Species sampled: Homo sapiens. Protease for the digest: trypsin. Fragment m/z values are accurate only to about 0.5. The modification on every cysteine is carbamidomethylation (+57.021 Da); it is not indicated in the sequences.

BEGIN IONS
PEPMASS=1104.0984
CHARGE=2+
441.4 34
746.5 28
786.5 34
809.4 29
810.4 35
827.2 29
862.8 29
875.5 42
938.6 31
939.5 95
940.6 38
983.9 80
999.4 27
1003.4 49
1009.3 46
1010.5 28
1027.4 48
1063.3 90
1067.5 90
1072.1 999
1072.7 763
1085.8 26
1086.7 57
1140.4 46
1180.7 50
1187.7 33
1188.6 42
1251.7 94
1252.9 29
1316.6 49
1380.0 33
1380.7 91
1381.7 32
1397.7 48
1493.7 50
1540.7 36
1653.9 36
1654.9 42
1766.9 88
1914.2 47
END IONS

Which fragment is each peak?
441.4 y3 +FM(+15.99)K; 1067.5 y8; 1180.7 y9 +L; 1251.7 y10 +A; 1380.7 y11 +E; 1493.7 y12 +I; 983.9 y16++; 1027.4 b9; 1140.4 b10 +L; 1397.7 b12 +KE; 1540.7 b13 +E(+14.02); 1653.9 b14 +L; 1766.9 b15 +L; 1914.2 b16 +F; 809.4 b7-H2O; 938.6 b8-H2O; 1009.3 b9-H2O; 999.4 a9; 939.5 y7 or b8-NH3; 1252.9 y10 iso1; 1381.7 y11 iso1; 1654.9 b14 iso1

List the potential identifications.
LQLETEIEALKEE(+14.02)LLFM(+15.99)K - highly likely, 85%

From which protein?
Keratin, type I cytoskeletal 18 (KRT18, P05783), residues 197 to 214.